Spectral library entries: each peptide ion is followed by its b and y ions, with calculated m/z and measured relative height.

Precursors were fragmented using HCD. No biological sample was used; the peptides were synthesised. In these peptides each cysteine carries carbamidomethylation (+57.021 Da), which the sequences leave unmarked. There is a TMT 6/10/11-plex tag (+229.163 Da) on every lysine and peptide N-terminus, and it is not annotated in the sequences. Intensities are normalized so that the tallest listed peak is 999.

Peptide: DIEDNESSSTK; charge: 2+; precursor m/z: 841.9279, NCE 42
345.197=999 [b(1)]
376.276=280 [y(1)]
458.281=210 [b(2)]
477.323=160 [y(2)]
564.355=150 [y(3)]
587.324=220 [b(3)]
651.387=130 [y(4)]
702.351=500 [b(4)]
738.419=190 [y(5)]
816.394=140 [b(5)]
867.462=40 [y(6)]
945.436=130 [b(6)]
981.505=130 [y(7)]
1032.468=50 [b(7)]
1096.532=50 [y(8)]
1119.500=30 [b(8)]
1338.659=30 [y(10)]

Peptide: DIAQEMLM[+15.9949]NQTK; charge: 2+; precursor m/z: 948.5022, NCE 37
345.197=999 [b(1)]
376.276=500 [y(1)]
458.281=526 [b(2)]
477.323=324 [y(2)]
529.318=526 [b(3)]
605.382=175 [y(3)]
657.377=472 [b(4)]
719.425=297 [y(4)]
786.419=810 [b(5)]
866.460=40 [y(5)]
917.460=580 [b(6)]
979.544=27 [y(6)]
1030.544=338 [b(7)]
1110.585=27 [y(7)]
1177.579=27 [b(8)]
1239.627=13 [y(8)]
1291.622=13 [b(9)]
1367.686=13 [y(9)]
1438.723=13 [y(10)]

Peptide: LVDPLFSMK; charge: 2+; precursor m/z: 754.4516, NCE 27
343.254=140 [b(1)]
376.276=60 [y(1)]
442.323=130 [b(2)]
507.316=30 [y(2)]
557.350=999 [b(3)]
594.348=70 [y(3)]
741.417=50 [y(4)]
767.486=30 [b(5)]
854.501=10 [y(5)]
914.555=40 [b(6)]
951.553=849 [y(6)]
1001.587=20 [b(7)]
1066.580=130 [y(7)]
1132.627=20 [b(8)]
1165.649=90 [y(8)]

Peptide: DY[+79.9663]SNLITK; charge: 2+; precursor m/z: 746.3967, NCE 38
345.197=529 [b(1)]
376.276=729 [y(1)]
477.323=999 [y(2)]
588.227=160 [b(2)]
590.407=450 [y(3)]
675.259=130 [b(3)]
703.492=200 [y(4)]
789.302=599 [b(4)]
817.534=120 [y(5)]
902.386=559 [b(5)]
904.567=140 [y(6)]
1015.470=480 [b(6)]
1116.518=70 [b(7)]
1147.596=120 [y(7)]

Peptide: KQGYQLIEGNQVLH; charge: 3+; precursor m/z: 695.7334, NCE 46
156.077=769 [y(1)]
269.161=120 [y(2)]
294.218=20 [b(1) 2+]
358.247=30 [b(2) 2+]
368.229=10 [y(3)]
386.758=90 [b(3) 2+]
468.289=220 [b(4) 2+]
532.319=999 [b(5) 2+]
587.428=70 [b(1)]
588.861=569 [b(6) 2+]
645.403=140 [b(7) 2+]
709.924=80 [b(8) 2+]
715.487=20 [b(2)]
738.435=50 [b(9) 2+]
772.508=30 [b(3)]
795.456=50 [b(10) 2+]
935.571=50 [b(4)]
1063.630=70 [b(5)]
1176.714=30 [b(6)]

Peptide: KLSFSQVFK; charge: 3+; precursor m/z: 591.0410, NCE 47
294.218=440 [b(1) 2+]
350.760=320 [b(2) 2+]
376.276=979 [y(1)]
394.276=699 [b(3) 2+]
467.810=320 [b(4) 2+]
511.326=410 [b(5) 2+]
523.344=999 [y(2)]
575.355=380 [b(6) 2+]
587.428=360 [b(1)]
622.413=300 [y(3)]
624.889=50 [b(7) 2+]
700.512=100 [b(2)]
750.471=110 [y(4)]
787.544=120 [b(3)]
837.503=130 [y(5)]
934.613=70 [b(4)]
984.572=30 [y(6)]
1021.645=110 [b(5)]
1071.604=50 [y(7)]
1149.703=80 [b(6)]
1184.688=30 [y(8)]

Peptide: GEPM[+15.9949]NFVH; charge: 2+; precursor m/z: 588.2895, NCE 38
156.077=999 [y(1)]
255.145=130 [y(2)]
287.192=20 [b(1)]
416.234=300 [b(2)]
513.287=60 [b(3)]
660.322=160 [b(4)]
774.365=230 [b(5)]
921.434=120 [b(6)]
1020.502=60 [b(7)]

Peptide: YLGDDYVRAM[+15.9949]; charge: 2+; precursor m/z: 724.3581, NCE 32
166.053=70 [y(1)]
237.090=80 [y(2)]
393.191=10 [y(3)]
393.234=370 [b(1)]
492.260=20 [y(4)]
506.318=190 [b(2)]
563.339=50 [b(3)]
606.317=480 [b(8) 2+]
641.835=130 [b(9) 2+]
655.323=290 [y(5)]
678.366=509 [b(4)]
770.350=190 [y(6)]
793.393=999 [b(5)]
885.377=20 [y(7)]
942.399=100 [y(8)]
956.456=450 [b(6)]
1055.525=360 [b(7)]

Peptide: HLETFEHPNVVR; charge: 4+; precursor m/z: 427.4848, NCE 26
175.119=100 [y(1)]
184.118=90 [b(1) 2+]
240.660=80 [b(2) 2+]
274.187=90 [y(2)]
292.679=999 [y(5) 2+]
305.182=280 [b(3) 2+]
355.705=110 [b(4) 2+]
361.209=160 [y(6) 2+]
367.229=769 [b(1)]
373.256=150 [y(3)]
375.196=60 [b(7) 3+]
425.730=80 [y(7) 2+]
429.240=40 [b(5) 2+]
445.561=40 [b(9) 3+]
447.570=20 [y(11) 3+]
480.313=170 [b(2)]
487.299=370 [y(4)]
493.761=160 [b(6) 2+]
499.264=170 [y(8) 2+]
549.788=549 [y(9) 2+]
562.290=230 [b(7) 2+]
584.352=639 [y(5)]
609.356=80 [b(3)]
614.309=230 [y(10) 2+]
667.838=10 [b(9) 2+]
670.852=20 [y(11) 2+]
710.403=80 [b(4)]
717.372=20 [b(10) 2+]
721.410=100 [y(6)]
850.453=60 [y(7)]
857.472=60 [b(5)]
986.514=360 [b(6)]
997.521=10 [y(8)]

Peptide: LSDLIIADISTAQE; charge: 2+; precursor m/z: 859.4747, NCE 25
276.119=999 [y(2)]
343.254=104 [b(1)]
347.156=313 [y(3)]
448.204=209 [y(4)]
535.236=194 [y(5)]
771.481=775 [b(5)]
884.565=686 [b(6)]
955.603=358 [b(7)]
1070.630=850 [b(8)]
1183.714=626 [b(9)]
1270.746=313 [b(10)]
1371.793=164 [b(11)]
1442.830=164 [b(12)]

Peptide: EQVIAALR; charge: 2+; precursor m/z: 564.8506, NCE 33
175.119=999 [y(1)]
272.184=10 [y(5) 2+]
288.203=80 [y(2)]
359.213=260 [b(1)]
430.277=90 [y(4)]
487.271=190 [b(2)]
543.361=110 [y(5)]
586.340=390 [b(3)]
642.430=90 [y(6)]
699.424=300 [b(4)]
770.461=529 [b(5)]
841.498=430 [b(6)]
954.582=160 [b(7)]

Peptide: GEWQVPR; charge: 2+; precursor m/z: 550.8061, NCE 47
175.119=490 [y(1)]
272.172=649 [y(2)]
287.192=180 [b(1)]
371.240=120 [y(3)]
416.234=999 [b(2)]
499.299=60 [y(4)]
602.314=609 [b(3)]
685.378=220 [y(5)]
730.372=579 [b(4)]
814.421=30 [y(6)]
829.441=30 [b(5)]

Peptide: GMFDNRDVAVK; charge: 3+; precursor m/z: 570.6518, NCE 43
287.192=649 [b(1)]
376.276=999 [y(1)]
418.232=939 [b(2)]
458.793=40 [y(6) 2+]
475.344=500 [y(2)]
515.814=270 [y(7) 2+]
533.253=140 [b(7) 2+]
546.381=609 [y(3)]
565.301=390 [b(3)]
645.450=200 [y(4)]
680.328=979 [b(4)]
760.477=140 [y(5)]
794.370=220 [b(5)]